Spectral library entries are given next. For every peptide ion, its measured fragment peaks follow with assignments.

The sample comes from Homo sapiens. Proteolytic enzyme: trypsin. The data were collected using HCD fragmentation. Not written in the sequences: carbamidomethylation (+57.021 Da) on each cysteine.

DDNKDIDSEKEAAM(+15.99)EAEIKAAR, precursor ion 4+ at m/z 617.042
129.102 <100>
136.075 <13>
138.055 <6>
147.113 <15>
157.097 <6>
171.149 <19>
173.092 <13>
173.128 <8>
175.119 <24> = y1
178.064 <9>
183.076 <8>
185.056 <10>
185.092 <10>
199.144 <19>
201.087 <16>
201.123 <21>
203.066 <8> = a2
209.092 <6>
215.139 <9>
218.150 <7>
223.147 <6> = y4^2
225.123 <6>
226.118 <15>
231.061 <13> = b2
240.134 <11>
242.150 <16>
246.156 <7> = y2
270.181 <12>
272.124 <7> = int. EAA
279.690 <9> = y5^2
284.160 <9>
299.172 <31>
314.171 <7> = int. AEI
317.193 <31> = y3
335.205 <12> = y6-H2O^2
348.195 <6>
379.729 <13> = y7^2
384.260 <23> = int. IKAA
391.234 <9>
412.256 <16>
435.246 <7> = y8-H2O^2
445.288 <54> = y4
456.172 <6> = b4-NH3
473.197 <6> = b4
473.717 <17>
478.585 <7> = y13^3
483.329 <8>
504.223 <8>
517.233 <6>
517.769 <9> = y9^2
521.287 <15> = y10-CH4SO^2
531.273 <16>
544.285 <15> = y10-H2O^2
547.767 <10>
548.572 <8>
553.287 <8> = y10^2
556.807 <12> = y11-CH4SO^2
558.371 <49> = y5
562.775 <12>
574.838 <7>
580.269 <10>
584.347 <8>
586.280 <11>
588.228 <20> = b5
588.808 <8> = y11^2
589.310 <11> = y11^2 13C
594.768 <20>
596.782 <6>
601.542 <12>
609.323 <7>
621.329 <10> = y12-CH4SO^2
631.313 <17>
637.656 <7>
643.992 <6>
653.330 <13> = y12^2
663.299 <7>
680.798 <13> = b12^2
685.382 <6>
685.877 <7>
687.415 <43> = y6
701.311 <9> = b6
718.379 <6>
729.289 <8>
758.451 <35> = y7
773.393 <6>
778.385 <29>
805.460 <9>
816.338 <14> = b7
825.413 <9> = y15^2
849.373 <8>
877.456 <9>
879.456 <6>
887.500 <15> = y8
907.965 <6>
946.430 <15>
964.482 <18>
974.472 <6>
1032.418 <9> = b9
1033.467 <13>
1061.540 <11>
Chance of being right: 0.99